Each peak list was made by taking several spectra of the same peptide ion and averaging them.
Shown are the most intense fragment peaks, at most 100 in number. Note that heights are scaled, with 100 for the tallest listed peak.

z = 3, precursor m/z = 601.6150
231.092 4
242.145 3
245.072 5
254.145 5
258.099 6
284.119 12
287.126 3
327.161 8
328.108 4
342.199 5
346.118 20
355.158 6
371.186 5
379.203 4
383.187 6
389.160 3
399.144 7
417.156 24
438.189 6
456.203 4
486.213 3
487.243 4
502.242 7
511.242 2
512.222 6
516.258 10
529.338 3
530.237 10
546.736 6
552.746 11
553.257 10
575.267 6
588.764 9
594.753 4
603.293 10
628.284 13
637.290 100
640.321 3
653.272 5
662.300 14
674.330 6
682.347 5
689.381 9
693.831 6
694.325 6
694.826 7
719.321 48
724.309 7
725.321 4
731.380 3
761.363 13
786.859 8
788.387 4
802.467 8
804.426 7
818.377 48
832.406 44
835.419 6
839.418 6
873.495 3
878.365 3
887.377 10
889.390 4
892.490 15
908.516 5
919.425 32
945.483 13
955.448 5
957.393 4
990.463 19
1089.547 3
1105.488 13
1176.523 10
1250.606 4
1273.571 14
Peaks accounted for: 231.092 [b2+]; 245.072 [ED internal]; 284.119 [PAD internal]; 328.108 [b3-H2O+]; 346.118 [b3+]; 355.158 [PADA internal]; 379.203 [y3+]; 389.160 [a4+]; 399.144 [b4-H2O+]; 417.156 [b4+]; 456.203 [PADAT internal]; 502.242 [a5+]; 512.222 [b5-H2O+]; 516.258 [y4+]; 530.237 [b5+]; 588.764 [y12++]; 603.293 [y5+]; 628.284 [y13-H2O++]; 637.290 [y13++]; 674.330 [y6+]; 693.831 [y14++]; 694.325 [y14++ isotope]; 694.826 [y14++ 2nd isotope]; 761.363 [y7+]; 786.859 [y16++]; 818.377 [y8+]; 919.425 [y9+]; 990.463 [y10+]; 1105.488 [y11+]; 1176.523 [y12+]; 1273.571 [y13+]
Proposed peptide: TEDALPADATGSASHFGR [99%]
PTMs: none
Calculated monoisotopic mass: 1801.8231 Da
Share of listed intensity explained: 56%
Order not fixed by the main ion series: T1-E2, F16-R18

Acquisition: Species sampled: Zea mays. For these spectra the fragmentation method was CID.